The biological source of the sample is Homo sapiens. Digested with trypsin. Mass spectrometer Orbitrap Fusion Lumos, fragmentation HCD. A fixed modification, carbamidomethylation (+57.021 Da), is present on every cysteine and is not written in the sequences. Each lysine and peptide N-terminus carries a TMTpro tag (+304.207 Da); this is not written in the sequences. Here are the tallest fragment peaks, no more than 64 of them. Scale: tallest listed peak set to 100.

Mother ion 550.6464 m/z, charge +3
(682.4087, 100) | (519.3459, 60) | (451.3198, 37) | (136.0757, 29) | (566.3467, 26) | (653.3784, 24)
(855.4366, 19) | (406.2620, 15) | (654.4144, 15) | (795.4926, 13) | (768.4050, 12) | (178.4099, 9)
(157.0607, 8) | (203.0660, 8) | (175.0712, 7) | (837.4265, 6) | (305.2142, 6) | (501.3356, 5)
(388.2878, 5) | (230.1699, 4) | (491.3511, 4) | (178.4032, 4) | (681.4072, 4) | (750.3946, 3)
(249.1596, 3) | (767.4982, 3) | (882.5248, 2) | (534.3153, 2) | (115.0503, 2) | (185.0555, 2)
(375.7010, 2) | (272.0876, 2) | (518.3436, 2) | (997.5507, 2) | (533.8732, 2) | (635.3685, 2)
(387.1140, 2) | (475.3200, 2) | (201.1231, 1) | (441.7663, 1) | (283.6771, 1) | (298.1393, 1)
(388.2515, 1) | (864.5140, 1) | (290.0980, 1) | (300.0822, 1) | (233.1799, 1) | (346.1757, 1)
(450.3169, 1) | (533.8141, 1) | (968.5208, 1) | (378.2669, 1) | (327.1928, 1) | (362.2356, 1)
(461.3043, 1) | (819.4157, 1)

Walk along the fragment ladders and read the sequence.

Precursor m/z 550.6464, charge 3+, neutral mass 1648.917 Da.

From a start of water plus a proton (19.018), the y ions read from the C-terminal end:
y1 451.3198: +432.3020 = K(+304.21)
y2 566.3467: +115.0269 = D
y3 653.3784: +87.0317 = S
y4 768.4050: +115.0266 = D
y5 855.4366: +87.0316 = S
y6 968.5208: +113.0842 = L/I
Subtracting the last y ion from MH+: 681.40 = an unresolved gap

The b ladder begins at 1.007 (a proton) and is read from the N-terminus:
b1 406.2620: +405.2547 = T with the terminal +304.21
b2 519.3459: +113.0839 = L/I
b3 682.4087: +163.0628 = Y
b4 795.4926: +113.0839 = L/I
b5 882.5248: +87.0322 = S
b6 997.5507: +115.0259 = D
From the last b ion up to MH+ less water: 634.36 = an unresolved gap

The peptide TLYISDSDK is the match, with a theoretical mass of 1648.917 Da. Note that the steps do not separate L from I.

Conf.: 99%
Peak assignments:
y1 +K	451.3198
y2 +D	566.3467
y2++	283.6771
y3 +S	653.3784
y3++	327.1928
y4 +D	768.4050
y5 +S	855.4366
y6 +I	968.5208
b1 +T	406.2620
b2 +L	519.3459
b3 +Y	682.4087
b4 +I	795.4926
b5 +S	882.5248
b6 +D	997.5507
y3-H2O	635.3685
y4-H2O	750.3946
y4-H2O++	375.7010
y5-H2O	837.4265
b2-H2O	501.3356
b5-H2O	864.5140
a1	378.2669
a2	491.3511
a3	654.4144
a4	767.4982
SD-CO internal	175.0712
SD-H2O internal	185.0555
IS internal	201.1231
SD internal	203.0660
SDS-H2O internal	272.0876
SDS internal	290.0980
imm(Y)	136.0757
tag ion	305.2142